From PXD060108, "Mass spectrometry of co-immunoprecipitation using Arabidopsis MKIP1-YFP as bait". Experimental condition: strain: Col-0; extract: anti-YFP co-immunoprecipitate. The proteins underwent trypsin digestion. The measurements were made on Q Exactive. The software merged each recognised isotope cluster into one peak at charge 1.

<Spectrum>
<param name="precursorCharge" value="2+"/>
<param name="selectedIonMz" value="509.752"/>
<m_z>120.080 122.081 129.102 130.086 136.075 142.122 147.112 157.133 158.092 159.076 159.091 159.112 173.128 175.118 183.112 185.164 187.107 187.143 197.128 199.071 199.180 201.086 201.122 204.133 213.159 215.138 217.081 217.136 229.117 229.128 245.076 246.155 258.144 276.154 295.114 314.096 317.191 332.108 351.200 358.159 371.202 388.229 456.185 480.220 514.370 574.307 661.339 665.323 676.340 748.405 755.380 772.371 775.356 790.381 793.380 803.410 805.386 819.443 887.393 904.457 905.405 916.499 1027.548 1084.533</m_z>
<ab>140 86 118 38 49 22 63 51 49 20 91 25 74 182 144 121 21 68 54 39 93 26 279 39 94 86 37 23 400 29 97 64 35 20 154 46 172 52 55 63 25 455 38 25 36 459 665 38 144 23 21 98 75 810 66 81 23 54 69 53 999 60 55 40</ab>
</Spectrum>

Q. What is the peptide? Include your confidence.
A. IDESWAAAR
Posterior probability: 0.99

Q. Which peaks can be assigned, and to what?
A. 158.092 is y1-NH3, 159.091 is Imm-W, 175.118 is y1, 199.071 is internal ES-H2O, 201.122 is a2, 217.081 is internal ES, 229.117 is b2, 229.128 is y2-NH3, 245.076 is internal DE, 246.155 is y2, 314.096 is internal DES-H2O, 317.191 is y3, 332.108 is internal DES, 358.159 is b3, 371.202 is y4-NH3, 388.229 is y4, 574.307 is y5, 661.339 is y6, 772.371 is y7-H2O, 790.381 is y7, 887.393 is y8-H2O, 905.405 is y8

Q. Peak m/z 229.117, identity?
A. The identity of the m/z 229.117 peak is b2: the first 2 residues (ID), charge 1+.

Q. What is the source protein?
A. Exocyst complex component SEC8 (SEC8, Q93YU5), residues 23 to 31; the same sequence is also encoded elsewhere (other genes: 3).

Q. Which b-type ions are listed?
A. b2 and b3.

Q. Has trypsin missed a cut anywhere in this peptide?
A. There are none.